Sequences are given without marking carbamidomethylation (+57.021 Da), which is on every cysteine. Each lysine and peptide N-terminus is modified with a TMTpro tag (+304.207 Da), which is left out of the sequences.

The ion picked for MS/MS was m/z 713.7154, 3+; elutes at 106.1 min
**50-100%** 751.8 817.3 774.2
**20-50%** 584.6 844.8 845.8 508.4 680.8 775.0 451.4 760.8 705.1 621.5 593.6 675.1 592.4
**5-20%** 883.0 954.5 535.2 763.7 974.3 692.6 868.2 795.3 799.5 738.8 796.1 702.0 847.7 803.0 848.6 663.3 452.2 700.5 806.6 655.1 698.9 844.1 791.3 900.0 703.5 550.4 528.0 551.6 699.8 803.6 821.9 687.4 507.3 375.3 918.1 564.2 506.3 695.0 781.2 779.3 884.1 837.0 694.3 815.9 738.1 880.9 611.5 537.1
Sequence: ALPAAAWSLYQAGCSLR 0.90
Mods: only the fixed ones; Monoisotopic mass: 2138.1267 Da; Precursor error: -1.1 ppm; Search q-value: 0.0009; Precursor neutral mass: 2138.124 Da; Order not shown by the fragments: A1-A6, W7-S8, S15-R17
Marked peaks:
| m/z | ion |
|---|---|
| 375.3 | y3 |
| 535.2 | y4 |
| 537.1 | b8++ |
| 584.6 | b9-H2O++ |
| 592.4 | y5 |
| 593.6 | b9++ |
| 663.3 | y6 |
| 675.1 | b10++ |
| 791.3 | y7 |
| 799.5 | b6 |
| 803.0 | b13++ |
| 954.5 | y8 |

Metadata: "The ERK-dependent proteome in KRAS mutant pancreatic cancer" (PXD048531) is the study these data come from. The sample was prepared from Homo sapiens. Urea lysis, reduction/alkylation, LysC/trypsin digestion, TMTpro 16-plex labelling, high-pH RP fractionation (24 proteome fractions; Fe-NTA then TiO2 phosphoenrichment), nanoLC C18 120 min on Orbitrap Fusion Lumos, SPS-MS3 for proteome, HCD MS2 for phosphoproteome. Experimental condition: material: cultured cells; health: pancreatic ductal adenocarcinoma (KRAS mutant); extract: total peptides (global proteome); multiplexed conditions: SCH772984 1 uM vs vehicle (DMSO), 1 h and 24 h; fraction: 8. Protease: trypsin. How were the spectra acquired? On Orbitrap Fusion Lumos, using CID. Low-resolution MS/MS; allow 0.5 m/z on fragment masses.